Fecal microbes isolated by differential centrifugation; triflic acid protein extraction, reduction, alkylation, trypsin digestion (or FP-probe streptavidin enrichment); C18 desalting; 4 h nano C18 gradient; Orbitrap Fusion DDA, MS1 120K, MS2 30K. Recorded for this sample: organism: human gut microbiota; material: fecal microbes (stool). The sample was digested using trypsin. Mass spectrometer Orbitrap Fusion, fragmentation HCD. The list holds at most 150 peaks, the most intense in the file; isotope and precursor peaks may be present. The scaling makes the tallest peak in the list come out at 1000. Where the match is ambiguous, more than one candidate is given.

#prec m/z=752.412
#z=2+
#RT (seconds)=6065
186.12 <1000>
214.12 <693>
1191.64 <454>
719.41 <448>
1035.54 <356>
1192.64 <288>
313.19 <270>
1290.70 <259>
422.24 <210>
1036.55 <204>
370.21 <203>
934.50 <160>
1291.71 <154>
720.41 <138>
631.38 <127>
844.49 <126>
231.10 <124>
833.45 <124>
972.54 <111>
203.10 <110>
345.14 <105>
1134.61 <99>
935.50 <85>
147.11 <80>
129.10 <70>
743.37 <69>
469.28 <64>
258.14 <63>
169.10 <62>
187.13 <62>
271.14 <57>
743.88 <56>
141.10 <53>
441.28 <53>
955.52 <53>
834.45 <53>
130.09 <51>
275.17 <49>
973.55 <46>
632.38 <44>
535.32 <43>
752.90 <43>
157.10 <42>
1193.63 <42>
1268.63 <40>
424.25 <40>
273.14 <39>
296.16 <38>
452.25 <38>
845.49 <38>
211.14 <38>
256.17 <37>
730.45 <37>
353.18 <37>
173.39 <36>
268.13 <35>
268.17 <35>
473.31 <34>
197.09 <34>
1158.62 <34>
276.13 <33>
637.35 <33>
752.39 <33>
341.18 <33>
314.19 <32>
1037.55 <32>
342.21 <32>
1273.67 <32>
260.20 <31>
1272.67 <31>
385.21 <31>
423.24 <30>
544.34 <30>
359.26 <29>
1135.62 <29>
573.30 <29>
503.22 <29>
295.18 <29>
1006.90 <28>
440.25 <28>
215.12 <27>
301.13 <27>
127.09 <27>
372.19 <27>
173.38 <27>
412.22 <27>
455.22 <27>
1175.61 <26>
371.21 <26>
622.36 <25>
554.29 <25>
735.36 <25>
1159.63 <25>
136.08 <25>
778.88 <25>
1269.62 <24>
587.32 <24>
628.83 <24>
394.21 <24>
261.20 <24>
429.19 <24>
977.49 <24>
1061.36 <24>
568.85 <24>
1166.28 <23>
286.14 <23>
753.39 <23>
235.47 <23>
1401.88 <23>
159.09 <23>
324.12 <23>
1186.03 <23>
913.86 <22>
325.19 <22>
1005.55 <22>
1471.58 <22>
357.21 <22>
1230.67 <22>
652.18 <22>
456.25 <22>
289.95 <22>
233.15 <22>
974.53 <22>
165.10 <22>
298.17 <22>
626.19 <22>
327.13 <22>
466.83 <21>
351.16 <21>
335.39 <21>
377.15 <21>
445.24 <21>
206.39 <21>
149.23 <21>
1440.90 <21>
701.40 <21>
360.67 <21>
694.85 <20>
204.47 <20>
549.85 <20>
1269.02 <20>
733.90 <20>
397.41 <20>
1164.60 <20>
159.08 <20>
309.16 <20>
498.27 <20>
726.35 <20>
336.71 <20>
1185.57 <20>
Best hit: NVVGVTTNPSIFQK
How sure: 99%
Mods: none; Theoretical neutral mass: 1502.8093 Da; Explained intensity: 68%; Bonds covered: 12 of 13; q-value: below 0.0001; Observed mass: 1502.809 Da
Marked peaks:
- y1-H2O, 129.10
- y1-NH3, 130.09
- y1, 147.11
- internal VG, 157.10
- a2, 186.12
- a2 13C, 187.13
- b2-NH3, 197.09
- internal TT, 203.10
- b2, 214.12
- b2 13C, 215.12
- internal VVG, 256.17
- y2-NH3, 258.14
- y2, 275.17
- internal FQ, 276.13
- b3-H2O, 295.18
- b3-NH3, 296.16
- internal PSI, 298.17
- b3, 313.19
- b3 13C, 314.19
- a4, 342.21
- b4-NH3, 353.18
- internal VGVT, 357.21
- b4, 370.21
- b4 13C, 371.21
- internal NPSI, 412.22
- y3, 422.24
- y3 13C, 423.24
- a5, 441.28
- internal PSIF, 445.24
- b5-NH3, 452.25
- b5, 469.28
- y4, 535.32
- internal PSIFQ, 573.30
- y11-H2O++, 587.32
- y5, 622.36
- y12-NH3++, 637.35
- y6-H2O, 701.40
- y6, 719.41
- y6 13C, 720.41
- y7, 833.45
- y7 13C, 834.45
- y8, 934.50
- y8 13C, 935.50
- y9, 1035.54
- y9 13C, 1036.55
- y9 13C2, 1037.55
- y10, 1134.61
- y10 13C, 1135.62
- y11, 1191.64
- y11 13C, 1192.64
- y11 13C2, 1193.63
- y12-NH3, 1273.67
- y12, 1290.70
- y12 13C, 1291.71